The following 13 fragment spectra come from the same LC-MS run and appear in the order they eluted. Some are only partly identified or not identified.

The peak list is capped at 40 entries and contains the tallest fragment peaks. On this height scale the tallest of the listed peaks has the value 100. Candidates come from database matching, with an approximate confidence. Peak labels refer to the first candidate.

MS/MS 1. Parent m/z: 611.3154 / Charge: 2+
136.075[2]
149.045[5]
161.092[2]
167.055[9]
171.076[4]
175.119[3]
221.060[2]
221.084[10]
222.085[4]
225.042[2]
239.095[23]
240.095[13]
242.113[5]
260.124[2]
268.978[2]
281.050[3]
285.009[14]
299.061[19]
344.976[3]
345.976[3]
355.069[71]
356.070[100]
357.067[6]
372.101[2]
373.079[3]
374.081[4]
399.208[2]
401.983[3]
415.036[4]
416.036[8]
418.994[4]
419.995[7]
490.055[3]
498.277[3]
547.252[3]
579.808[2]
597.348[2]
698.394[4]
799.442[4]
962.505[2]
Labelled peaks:
175.119,y1
399.208,y3
498.277,y4
597.348,y5
698.394,y6
799.442,y7
962.505,y8
260.124,b3
171.076,b2-H2O
242.113,b3-H2O
161.092,a2
136.075,imm Y
Leading candidate: TSAYTTVVSHR, probability 0.90
Calculated monoisotopic mass: 1220.6149 Da | Share of listed intensity explained: 9% | Measured neutral mass: 1220.616 Da

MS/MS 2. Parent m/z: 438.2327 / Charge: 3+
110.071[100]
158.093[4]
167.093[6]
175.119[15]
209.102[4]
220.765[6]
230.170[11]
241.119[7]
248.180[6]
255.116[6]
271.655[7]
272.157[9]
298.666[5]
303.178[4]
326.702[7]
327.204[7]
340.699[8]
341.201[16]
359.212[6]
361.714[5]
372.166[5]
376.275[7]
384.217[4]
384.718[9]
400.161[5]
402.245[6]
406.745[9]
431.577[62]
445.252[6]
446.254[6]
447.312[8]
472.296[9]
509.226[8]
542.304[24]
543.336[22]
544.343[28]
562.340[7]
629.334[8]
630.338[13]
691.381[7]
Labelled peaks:
376.275,y1
447.312,y2
562.340,y3
691.381,y4
209.102,b2
372.166,b3
509.226,b4
255.116,b4++
110.071,imm H
230.170,intact tag
Leading candidate: HAYHIEDAK(tmt), probability 0.95
Calculated monoisotopic mass: 1311.6774 Da | Share of listed intensity explained: 33% | Measured neutral mass: 1311.676 Da

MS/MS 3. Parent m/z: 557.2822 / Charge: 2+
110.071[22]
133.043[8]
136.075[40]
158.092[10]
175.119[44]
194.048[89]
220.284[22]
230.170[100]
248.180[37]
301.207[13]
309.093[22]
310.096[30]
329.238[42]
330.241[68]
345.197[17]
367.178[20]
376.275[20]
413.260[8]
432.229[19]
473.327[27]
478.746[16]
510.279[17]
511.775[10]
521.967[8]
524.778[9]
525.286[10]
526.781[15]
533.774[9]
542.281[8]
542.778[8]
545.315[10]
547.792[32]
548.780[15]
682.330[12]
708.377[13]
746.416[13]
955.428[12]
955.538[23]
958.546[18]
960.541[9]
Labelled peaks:
175.119,y1
682.330,y5
432.229,b2
545.315,b3
708.377,b4
158.092,y1-NH3
133.043,imm C(cam)
136.075,imm Y
230.170,intact tag
Leading candidate: (tmt)-SDIYAC(cam)R, probability 0.40 / none of these, probability 0.60
Measured neutral mass: 1112.550 Da

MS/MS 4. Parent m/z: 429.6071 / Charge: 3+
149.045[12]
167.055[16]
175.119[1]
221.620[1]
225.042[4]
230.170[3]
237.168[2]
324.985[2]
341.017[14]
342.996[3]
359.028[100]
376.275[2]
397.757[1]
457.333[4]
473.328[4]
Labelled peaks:
376.275,y1
473.328,y2
237.168,y2++
457.333,b2
230.170,intact tag
Leading candidate: K(tmt)VIEDPK(tmt), probability 0.50 / none of these, probability 0.50
Measured neutral mass: 1285.799 Da

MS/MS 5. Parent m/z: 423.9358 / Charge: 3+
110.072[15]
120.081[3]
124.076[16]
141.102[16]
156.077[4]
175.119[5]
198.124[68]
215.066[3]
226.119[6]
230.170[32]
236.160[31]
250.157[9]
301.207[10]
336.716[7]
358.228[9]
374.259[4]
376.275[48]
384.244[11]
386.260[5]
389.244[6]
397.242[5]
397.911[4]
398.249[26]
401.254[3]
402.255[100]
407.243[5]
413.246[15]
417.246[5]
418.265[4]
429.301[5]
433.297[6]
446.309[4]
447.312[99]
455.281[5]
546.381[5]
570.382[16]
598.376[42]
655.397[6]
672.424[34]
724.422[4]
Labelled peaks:
376.275,y1
447.312,y2
546.381,y3
672.424,y5
336.716,y5++
301.207,b1
402.255,b2
598.376,b4
655.397,b5
724.422,b6
429.301,y2-H2O
384.244,b2-H2O
374.259,a2
570.382,a4
418.265,parent-NH3+++
226.119,internal VGS(-h2o)
230.170,intact tag
Leading candidate: (tmt)-ATPVGS(-h2o)VAK(tmt), probability 0.90
Calculated monoisotopic mass: 1268.7858 Da | Share of listed intensity explained: 62% | Measured neutral mass: 1268.786 Da

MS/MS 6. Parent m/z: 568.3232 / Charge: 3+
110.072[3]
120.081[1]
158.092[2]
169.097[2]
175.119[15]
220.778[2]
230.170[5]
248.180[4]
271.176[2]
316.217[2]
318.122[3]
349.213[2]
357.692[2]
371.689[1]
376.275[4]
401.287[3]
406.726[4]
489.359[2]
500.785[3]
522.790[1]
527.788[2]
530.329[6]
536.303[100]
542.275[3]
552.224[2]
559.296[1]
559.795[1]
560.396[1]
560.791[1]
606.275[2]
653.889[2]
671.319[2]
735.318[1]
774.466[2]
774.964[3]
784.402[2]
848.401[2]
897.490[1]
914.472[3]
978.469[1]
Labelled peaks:
376.275,y1
349.213,b4++
406.726,b5++
120.081,imm F
230.170,intact tag
Leading candidate: (tmt)-VRPDDAPAFEK(tmt), probability 0.50 / none of these, probability 0.50
Measured neutral mass: 1701.948 Da

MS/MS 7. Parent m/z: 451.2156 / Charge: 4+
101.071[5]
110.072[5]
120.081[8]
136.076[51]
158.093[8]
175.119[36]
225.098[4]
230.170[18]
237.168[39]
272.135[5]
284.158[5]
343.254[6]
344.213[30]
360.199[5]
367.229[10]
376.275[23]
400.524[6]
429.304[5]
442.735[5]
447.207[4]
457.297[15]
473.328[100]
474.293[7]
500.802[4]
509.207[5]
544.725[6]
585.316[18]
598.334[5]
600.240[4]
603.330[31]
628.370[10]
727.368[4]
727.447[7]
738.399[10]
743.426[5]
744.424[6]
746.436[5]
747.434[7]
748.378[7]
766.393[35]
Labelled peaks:
175.119,y1
360.199,y3
509.207,y9++
544.725,y10++
344.213,b1
457.297,b2
158.093,y1-NH3
272.135,y2-NH3
600.240,y11-H2O++
429.304,a2
101.071,imm Q
120.081,imm F
230.170,intact tag
Leading candidate: (tmt)-NLQEAFAGESQANR + a calcium ion in place of two protons (+37.947 Da) (site open), probability 0.40 / none of these, probability 0.60
Measured neutral mass: 1800.833 Da

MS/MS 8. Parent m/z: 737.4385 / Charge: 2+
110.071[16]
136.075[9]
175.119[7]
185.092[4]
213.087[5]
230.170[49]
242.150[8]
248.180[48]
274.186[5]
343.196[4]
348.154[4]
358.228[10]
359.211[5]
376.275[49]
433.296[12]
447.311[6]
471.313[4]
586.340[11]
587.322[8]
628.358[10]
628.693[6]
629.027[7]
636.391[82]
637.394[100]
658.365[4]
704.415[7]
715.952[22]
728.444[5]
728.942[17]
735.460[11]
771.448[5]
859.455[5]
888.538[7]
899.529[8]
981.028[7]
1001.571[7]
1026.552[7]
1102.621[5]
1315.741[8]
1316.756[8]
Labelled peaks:
376.275,y1
433.296,y2
704.415,y5
888.538,y7
358.228,b1
471.313,b2
586.340,b3
230.170,intact tag
Leading candidate: (tmt)-QIDALAAQ(deam)GK(tmt), probability 0.85 / none of these, probability 0.15
Calculated monoisotopic mass: 1472.8604 Da | Share of listed intensity explained: 25% | Measured neutral mass: 1472.862 Da

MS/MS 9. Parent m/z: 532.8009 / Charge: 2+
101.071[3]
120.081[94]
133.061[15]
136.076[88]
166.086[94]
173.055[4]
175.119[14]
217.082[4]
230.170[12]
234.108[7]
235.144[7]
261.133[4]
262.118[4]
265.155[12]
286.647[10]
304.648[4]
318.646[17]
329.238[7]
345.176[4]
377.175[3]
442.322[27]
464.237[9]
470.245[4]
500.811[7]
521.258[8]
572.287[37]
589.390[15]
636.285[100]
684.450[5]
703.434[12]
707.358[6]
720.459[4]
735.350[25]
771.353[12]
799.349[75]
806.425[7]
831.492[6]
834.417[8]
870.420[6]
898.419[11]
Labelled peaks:
133.061,y1
234.108,y2
329.238,b1
442.322,b2
589.390,b3
703.434,b4
831.492,b5
217.082,y2-NH3
101.071,imm Q
120.081,imm F
230.170,intact tag
Leading candidate: (tmt)-VLFNQTN, probability 0.80 / none of these, probability 0.20
Measured neutral mass: 1063.587 Da

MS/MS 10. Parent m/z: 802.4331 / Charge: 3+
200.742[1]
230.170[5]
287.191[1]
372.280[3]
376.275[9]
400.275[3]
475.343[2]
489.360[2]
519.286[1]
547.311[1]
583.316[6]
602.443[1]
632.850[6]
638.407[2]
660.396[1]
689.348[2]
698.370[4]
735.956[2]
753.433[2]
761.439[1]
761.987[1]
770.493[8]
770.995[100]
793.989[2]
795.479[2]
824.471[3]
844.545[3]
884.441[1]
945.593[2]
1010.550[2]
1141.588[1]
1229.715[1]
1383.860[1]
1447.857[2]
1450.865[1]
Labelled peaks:
376.275,y1
475.343,y2
638.407,y3
753.433,y4
824.471,y5
1010.550,y6
1141.588,y7
230.170,intact tag
Leading candidate: (tmt)-ARNYETAQVMWADYVK(tmt) selected as M+2, probability 0.85 / none of these, probability 0.15
Calculated monoisotopic mass: 2402.2458 Da | Share of listed intensity explained: 14% | Measured neutral mass: 2404.277 Da (M+2 peak)

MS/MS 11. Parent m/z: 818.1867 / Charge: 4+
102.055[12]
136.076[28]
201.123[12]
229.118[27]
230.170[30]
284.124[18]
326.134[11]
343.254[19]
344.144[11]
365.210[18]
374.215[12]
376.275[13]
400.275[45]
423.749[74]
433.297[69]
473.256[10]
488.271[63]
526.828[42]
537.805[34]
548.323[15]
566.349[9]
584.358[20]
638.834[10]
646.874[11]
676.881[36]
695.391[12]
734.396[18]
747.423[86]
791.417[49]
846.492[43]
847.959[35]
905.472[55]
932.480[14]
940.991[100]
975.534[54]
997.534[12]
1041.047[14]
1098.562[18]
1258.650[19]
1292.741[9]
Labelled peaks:
376.275,y1
433.297,y2
548.323,y3
695.391,y4
526.828,y5++
676.881,y8++
734.396,y9++
791.417,y10++
847.959,y11++
905.472,y12++
940.991,y13++
997.534,y14++
1041.047,y15++
1098.562,y16++
400.275,b2
584.358,b4
747.423,b5
846.492,b6
975.534,b7
932.480,y13-NH3++
566.349,b4-H2O
1258.650,b10-H2O
201.123,internal SI
229.118,internal VE
326.134,internal EVD-H2O
344.144,internal EVD
102.055,imm E
136.076,imm Y
230.170,intact tag
Leading candidate: (tmt)-AVPSYVEVDSIADLNDNADK(tmt)FDGK(tmt), probability 0.99
Calculated monoisotopic mass: 3268.7072 Da | Share of listed intensity explained: 77% | Measured neutral mass: 3268.718 Da

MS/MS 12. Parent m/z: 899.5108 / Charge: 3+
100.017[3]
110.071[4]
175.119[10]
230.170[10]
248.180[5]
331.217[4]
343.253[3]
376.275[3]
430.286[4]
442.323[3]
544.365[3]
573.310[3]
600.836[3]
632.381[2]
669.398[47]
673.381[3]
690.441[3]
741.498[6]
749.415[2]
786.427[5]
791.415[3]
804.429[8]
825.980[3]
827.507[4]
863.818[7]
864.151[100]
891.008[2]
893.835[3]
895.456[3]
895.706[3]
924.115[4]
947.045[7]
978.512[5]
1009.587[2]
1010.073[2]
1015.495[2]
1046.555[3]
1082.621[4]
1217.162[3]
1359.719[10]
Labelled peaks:
175.119,y1
741.498,y6
1082.621,y9
669.398,y11++
825.980,y14++
947.045,y16++
331.217,b1
430.286,b2
632.381,b4
804.429,b6
1046.555,b8
1359.719,b11
978.512,b16++
893.835,parent-NH3+++
230.170,intact tag
Leading candidate: (tmt)-TVTTGN(deam)LEVVDVRPEDNLLIIR, probability 0.90
Calculated monoisotopic mass: 2695.4959 Da | Share of listed intensity explained: 41% | Measured neutral mass: 2695.511 Da

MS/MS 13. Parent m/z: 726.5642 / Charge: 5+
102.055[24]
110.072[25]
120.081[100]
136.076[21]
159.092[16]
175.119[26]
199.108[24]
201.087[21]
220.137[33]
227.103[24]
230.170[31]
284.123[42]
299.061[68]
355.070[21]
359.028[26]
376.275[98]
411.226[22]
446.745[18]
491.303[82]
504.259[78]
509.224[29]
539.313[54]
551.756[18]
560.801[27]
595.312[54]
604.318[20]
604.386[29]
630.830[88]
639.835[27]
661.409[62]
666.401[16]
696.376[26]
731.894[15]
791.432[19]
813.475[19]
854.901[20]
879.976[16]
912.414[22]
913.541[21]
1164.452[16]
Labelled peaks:
376.275,y1
491.303,y2
604.386,y3
661.409,y4
854.901,y13++
912.414,y14++
539.313,b3
411.226,b6++
446.745,b7++
504.259,b8++
560.801,b9++
604.318,b10++
639.835,b11++
696.376,b12++
731.894,b13++
595.312,b10-H2O++
630.830,b11-H2O++
201.087,internal AE
102.055,imm E
110.072,imm H
120.081,imm F
230.170,intact tag
Leading candidate: (tmt)-HTAPANADLSAIAETLDGETSNEFNFGLDK(tmt), carrying a sodium ion in place of a proton (+21.982 Da) at an undetermined site, probability 0.90
Measured neutral mass: 3627.785 Da

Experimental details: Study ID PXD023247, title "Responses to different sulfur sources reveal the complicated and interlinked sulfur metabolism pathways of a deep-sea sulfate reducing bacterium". The sample was obtained from Oceanidesulfovibrio marinus. The sample: run type: fraction series; strain: CS1; material: cells. Proteolysis: trypsin. MS/MS on Q Exactive Plus, fragmentation by HCD.